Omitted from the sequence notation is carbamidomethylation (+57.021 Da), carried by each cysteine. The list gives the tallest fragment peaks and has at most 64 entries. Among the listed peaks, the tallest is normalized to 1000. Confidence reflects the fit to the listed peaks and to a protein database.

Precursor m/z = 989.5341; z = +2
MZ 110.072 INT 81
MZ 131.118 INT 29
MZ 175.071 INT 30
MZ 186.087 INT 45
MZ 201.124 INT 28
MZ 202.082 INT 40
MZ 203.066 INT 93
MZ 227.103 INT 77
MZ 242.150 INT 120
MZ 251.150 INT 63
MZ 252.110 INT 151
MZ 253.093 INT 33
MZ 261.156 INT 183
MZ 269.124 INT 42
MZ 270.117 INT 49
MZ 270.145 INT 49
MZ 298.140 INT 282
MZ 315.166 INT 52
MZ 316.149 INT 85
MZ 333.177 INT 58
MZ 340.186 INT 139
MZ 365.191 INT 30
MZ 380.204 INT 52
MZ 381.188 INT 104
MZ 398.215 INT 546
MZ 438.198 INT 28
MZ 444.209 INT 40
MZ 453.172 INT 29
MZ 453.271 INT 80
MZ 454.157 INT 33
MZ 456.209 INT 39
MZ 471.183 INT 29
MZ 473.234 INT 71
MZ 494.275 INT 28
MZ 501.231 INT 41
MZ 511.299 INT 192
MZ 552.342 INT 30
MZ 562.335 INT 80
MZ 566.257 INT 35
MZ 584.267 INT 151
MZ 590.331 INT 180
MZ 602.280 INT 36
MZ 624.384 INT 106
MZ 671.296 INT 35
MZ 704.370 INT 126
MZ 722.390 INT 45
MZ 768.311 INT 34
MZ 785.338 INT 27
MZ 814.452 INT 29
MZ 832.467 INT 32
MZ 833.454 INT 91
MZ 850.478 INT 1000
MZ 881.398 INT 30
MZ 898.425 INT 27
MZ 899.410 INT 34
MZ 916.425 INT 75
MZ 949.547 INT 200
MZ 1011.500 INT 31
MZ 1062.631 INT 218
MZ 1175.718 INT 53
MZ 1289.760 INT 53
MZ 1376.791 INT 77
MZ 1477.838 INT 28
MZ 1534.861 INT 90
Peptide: DSLQGTSNILVPEIIHNK 0.99
Error: +0.3 ppm
Intensity explained: 87%
Bond coverage: 14 of 17
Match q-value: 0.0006
Residues the ladder does not order: D1-S2, P12-E13, N17-K18
Explained peaks:
- 261.16: y2
- 398.22: y3
- 511.30: y4
- 624.38: y5
- 850.48: y7
- 949.55: y8
- 1062.63: y9
- 1175.72: y10
- 1289.76: y11
- 1376.79: y12
- 1477.84: y13
- 1534.86: y14
- 203.07: b2
- 316.15: b3
- 444.21: b4
- 501.23: b5
- 602.28: b6
- 380.20: y3-H2O
- 381.19: y3-NH3
- 494.28: y4-NH3
- 832.47: y7-H2O
- 833.45: y7-NH3
- 298.14: b3-H2O
- 584.27: b6-H2O
- 671.30: b7-H2O
- 785.34: b8-H2O
- 898.43: b9-H2O
- 899.41: b9-NH3
- 175.07: a2
- 473.23: a5
- 186.09: internal QG
- 201.12: internal SL
- 202.08: internal SN
- 227.10: internal PE
- 242.15: internal LQ
- 251.15: internal IH
- 252.11: internal HN
- 315.17: internal SNI
- 340.19: internal PEI
- 365.19: internal IHN
- 453.27: internal PEII
- 590.33: internal PEIIH
- 704.37: internal PEIIHN
- 110.07: immonium H

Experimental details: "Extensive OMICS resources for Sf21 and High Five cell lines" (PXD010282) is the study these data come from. The study covers Spodoptera frugiperda and Trichoplusia ni. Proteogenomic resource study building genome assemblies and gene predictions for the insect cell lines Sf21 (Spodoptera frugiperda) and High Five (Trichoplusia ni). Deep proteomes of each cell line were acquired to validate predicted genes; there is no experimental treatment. Conditions of this sample: strain: Sf21; material: cells; extract: tryptic peptides, high pH reversed-phase prefractionated; method: MaxQuant Andromeda peak list, HCD FTMS. The protease used was trypsin. The software merged each recognised isotope cluster into one peak at charge 1.